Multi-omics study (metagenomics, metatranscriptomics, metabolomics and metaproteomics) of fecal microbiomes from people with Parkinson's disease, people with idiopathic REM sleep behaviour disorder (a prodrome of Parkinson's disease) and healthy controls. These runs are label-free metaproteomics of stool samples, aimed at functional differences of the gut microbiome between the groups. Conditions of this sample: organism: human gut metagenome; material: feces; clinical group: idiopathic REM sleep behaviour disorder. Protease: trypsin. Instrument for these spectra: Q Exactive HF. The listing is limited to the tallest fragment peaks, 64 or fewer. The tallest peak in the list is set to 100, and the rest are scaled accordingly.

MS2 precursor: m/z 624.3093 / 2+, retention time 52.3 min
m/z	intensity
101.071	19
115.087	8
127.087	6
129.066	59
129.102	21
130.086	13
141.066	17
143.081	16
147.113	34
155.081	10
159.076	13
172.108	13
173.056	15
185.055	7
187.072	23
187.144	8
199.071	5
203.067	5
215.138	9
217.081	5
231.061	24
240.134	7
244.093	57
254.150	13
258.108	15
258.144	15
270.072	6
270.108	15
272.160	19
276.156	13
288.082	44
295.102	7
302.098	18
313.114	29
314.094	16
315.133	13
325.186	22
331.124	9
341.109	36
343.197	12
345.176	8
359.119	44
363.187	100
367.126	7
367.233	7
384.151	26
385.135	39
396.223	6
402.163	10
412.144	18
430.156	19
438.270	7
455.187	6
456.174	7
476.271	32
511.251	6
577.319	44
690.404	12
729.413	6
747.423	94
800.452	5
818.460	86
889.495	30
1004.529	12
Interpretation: unassigned
Measured neutral mass: 1246.604 Da